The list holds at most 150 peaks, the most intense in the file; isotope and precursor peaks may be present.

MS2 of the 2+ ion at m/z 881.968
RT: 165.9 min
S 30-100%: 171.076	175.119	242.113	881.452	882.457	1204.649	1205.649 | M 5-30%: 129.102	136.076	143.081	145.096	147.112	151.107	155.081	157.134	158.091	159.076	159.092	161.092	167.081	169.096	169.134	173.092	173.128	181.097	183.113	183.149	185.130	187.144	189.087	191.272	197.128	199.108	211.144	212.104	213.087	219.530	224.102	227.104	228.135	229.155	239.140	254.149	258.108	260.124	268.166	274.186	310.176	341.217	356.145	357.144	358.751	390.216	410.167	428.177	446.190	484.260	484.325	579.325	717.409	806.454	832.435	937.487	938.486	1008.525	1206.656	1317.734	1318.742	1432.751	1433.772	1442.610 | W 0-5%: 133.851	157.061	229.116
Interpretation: STAADLPVAMNLSAFVR
Est. probability: 99%
Elemental formula: C77H127N21O24S
Calculated monoisotopic mass: 1761.9084 Da
Intensity explained: 63%
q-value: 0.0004
From protein: PF6 protein (CHLRE_10g434400v5, Q9ATK5)
Position in protein: 821-837
Taxon: Chlamydomonas reinhardtii
Observed mass: 1761.921 Da
Order not shown by the fragments: S1-T2, P7-V8, N11-L12, S13-F15
Ions assigned: internal AA at 143.081, internal TA-CO at 145.096, internal TA-H2O at 155.081, y1-NH3 at 158.091, internal SA at 159.076, a2 at 161.092, internal PV-CO at 169.134, b2-H2O at 171.076, internal TA at 173.092, y1 at 175.119, internal LP-CO at 183.149, b2 at 189.087, internal PV at 197.128, internal LP at 211.144, internal NL at 228.135, internal DL at 229.116, b3-H2O at 242.113, internal AAD at 258.108, b3 at 260.124, internal PVA at 268.166, y2 at 274.186, b5-H2O at 428.177, b5 at 446.190, y5 at 579.325, y7 at 806.454, y8 at 937.487, y8+i at 938.486, y9 at 1008.525, y11 at 1204.649, y11+i at 1205.649, y11+2i at 1206.656, y12 at 1317.734, y12+i at 1318.742, y13 at 1432.751

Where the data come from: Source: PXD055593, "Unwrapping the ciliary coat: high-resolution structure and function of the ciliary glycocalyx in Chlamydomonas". Sample species: Chlamydomonas reinhardtii. Conditions of this sample: strain: M32; genotype: wild type; material: isolated cilia. Digestion enzyme: trypsin. The instrument in this experiment was Q Exactive HF; ions were fragmented by HCD.